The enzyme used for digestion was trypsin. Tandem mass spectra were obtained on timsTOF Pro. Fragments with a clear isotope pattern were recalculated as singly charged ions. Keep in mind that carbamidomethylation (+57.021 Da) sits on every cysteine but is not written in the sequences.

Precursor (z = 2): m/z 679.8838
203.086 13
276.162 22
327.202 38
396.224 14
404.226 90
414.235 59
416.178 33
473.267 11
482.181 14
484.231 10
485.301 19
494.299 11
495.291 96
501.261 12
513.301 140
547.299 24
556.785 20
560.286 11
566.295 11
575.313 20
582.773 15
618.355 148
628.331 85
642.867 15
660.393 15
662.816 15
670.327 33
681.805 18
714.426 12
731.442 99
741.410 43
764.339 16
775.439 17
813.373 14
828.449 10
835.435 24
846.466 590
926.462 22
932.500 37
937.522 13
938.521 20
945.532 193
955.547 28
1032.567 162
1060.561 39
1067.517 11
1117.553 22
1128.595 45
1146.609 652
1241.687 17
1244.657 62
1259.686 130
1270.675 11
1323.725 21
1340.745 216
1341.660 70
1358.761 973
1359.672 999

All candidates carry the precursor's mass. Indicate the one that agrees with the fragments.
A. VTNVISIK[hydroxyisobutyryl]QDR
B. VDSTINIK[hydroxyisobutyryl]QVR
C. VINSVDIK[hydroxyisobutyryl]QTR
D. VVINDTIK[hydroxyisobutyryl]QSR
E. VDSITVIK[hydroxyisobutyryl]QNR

Final answer: C, VINSVDIK[hydroxyisobutyryl]QTR.

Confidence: fairly confident
Fragment ions:
- 276.162: y2
- 327.202: b3
- 396.224: b4-H2O
- 404.226: y3
- 414.235: b4
- 416.178: internal NSVD
- 473.267: y7++
- 495.291: b5-H2O
- 513.301: b5
- 618.355: y4
- 628.331: b6
- 714.426: y5-NH3
- 731.442: y5
- 741.410: b7
- 828.449: y6-H2O
- 846.466: y6
- 937.522: b8-H2O
- 938.521: b8-NH3
- 945.532: y7
- 955.547: b8
- 1032.567: y8
- 1128.595: y9-H2O
- 1146.609: y9
- 1241.687: y10-H2O
- 1259.686: y10
- 1358.761: precursor